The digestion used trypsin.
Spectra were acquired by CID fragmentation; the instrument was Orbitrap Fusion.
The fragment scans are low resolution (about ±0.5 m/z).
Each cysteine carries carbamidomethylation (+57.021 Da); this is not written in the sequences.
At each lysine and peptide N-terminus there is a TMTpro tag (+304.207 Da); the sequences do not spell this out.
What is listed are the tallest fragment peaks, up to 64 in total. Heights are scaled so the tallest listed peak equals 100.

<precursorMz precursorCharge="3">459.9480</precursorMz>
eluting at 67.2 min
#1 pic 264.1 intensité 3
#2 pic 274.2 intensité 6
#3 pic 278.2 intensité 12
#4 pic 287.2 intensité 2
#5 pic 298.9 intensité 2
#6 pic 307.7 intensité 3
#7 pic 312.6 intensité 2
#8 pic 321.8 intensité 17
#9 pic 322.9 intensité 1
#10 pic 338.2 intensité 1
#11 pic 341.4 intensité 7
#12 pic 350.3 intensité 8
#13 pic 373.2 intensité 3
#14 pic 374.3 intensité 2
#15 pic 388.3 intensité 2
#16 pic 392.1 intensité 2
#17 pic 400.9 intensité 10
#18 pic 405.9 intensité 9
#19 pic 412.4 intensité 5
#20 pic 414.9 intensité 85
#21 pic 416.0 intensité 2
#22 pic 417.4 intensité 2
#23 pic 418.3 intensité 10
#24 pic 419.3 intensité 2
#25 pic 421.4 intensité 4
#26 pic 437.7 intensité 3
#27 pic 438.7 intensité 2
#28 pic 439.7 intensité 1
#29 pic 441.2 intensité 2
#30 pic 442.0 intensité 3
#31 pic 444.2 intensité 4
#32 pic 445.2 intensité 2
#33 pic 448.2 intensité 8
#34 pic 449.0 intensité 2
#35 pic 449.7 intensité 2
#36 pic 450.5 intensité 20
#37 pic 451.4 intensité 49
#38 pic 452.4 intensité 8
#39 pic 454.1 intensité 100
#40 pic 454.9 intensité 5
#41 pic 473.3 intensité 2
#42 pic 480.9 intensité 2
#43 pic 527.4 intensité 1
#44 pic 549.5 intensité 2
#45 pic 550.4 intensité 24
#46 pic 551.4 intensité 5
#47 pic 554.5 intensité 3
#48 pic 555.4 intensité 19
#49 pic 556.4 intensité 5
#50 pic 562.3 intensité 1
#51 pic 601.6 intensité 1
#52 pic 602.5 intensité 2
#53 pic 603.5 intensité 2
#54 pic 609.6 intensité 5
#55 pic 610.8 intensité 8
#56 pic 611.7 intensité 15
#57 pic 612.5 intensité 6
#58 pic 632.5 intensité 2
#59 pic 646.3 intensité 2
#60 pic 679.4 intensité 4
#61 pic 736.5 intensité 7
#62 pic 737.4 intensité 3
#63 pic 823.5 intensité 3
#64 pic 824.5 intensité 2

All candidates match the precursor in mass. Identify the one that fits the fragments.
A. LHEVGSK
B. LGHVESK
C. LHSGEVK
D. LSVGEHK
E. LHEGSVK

Result: C, LHSGEVK. Tally of matched b and y ions: 8 for A, 5 for B, 13 for C, 4 for D and 9 for E.

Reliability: 99%
Matched peaks: p-H2O³⁺ at 454.1 | b5²⁺ at 414.9 | y1 at 451.4 | y2 at 550.4 | b2 at 555.4 | b3²⁺ at 321.8 | b2²⁺ at 278.2 | b1 at 418.3 | b5-H2O²⁺ at 405.9 | y1 isotope at 452.4 | b4²⁺ at 350.3 | y4 at 736.5 | y5²⁺ at 412.4 | y2 isotope at 551.4 | b2 isotope at 556.4 | y3 at 679.4 | y5 at 823.5 | y4 isotope at 737.4 | y5 isotope at 824.5 | b1 isotope at 419.3